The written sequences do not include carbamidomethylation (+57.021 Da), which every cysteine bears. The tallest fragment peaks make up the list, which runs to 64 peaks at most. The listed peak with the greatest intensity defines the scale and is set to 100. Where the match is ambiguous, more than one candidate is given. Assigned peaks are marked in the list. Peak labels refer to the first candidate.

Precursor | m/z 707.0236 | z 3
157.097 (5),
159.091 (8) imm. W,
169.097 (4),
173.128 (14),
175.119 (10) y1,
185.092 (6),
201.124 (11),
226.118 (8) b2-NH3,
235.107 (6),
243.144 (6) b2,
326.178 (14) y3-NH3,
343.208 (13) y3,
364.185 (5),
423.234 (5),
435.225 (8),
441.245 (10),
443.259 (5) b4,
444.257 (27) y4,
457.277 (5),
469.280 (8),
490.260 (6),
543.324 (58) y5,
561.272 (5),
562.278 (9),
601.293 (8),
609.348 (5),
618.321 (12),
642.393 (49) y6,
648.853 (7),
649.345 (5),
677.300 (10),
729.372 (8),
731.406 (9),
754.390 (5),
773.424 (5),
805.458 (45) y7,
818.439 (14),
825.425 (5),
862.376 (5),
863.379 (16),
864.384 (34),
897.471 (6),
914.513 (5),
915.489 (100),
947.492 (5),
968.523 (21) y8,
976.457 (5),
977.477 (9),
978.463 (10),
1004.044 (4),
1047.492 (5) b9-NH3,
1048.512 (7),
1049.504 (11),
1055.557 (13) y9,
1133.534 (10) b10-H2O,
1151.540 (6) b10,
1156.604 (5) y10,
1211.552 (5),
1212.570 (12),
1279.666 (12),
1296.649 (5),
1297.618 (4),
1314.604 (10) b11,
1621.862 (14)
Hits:
- NKLSWGYNTSYYVVTPAR, 0.99
PTMs: none
Formula: C98H143N25O28
Calculated mass: 2118.0534 Da
Precursor mass error: -2.1 ppm
Matched intensity: 40%
Backbone bonds with an ion: 11 of 17
Source protein: PH domain-containing protein (SMACR_06313, A0A8S9A2Y7)
Location: 319-336
Taxon: Sordaria macrospora
Observed mass: 2118.049 Da
Residues whose order the peaks leave open: N1-K2, L3-S4, W5-N8, P16-A17

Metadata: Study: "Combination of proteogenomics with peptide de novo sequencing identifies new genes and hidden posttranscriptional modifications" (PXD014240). The sample was prepared from Sordaria macrospora. Recorded for this sample: strain: R19027 (wild type); genotype: wild type; genome: PRJNA391581; material: mycelium; time: 7 days; medium: BMM liquid medium; method: trypsin digestion, pH 8. For digestion, trypsin was used.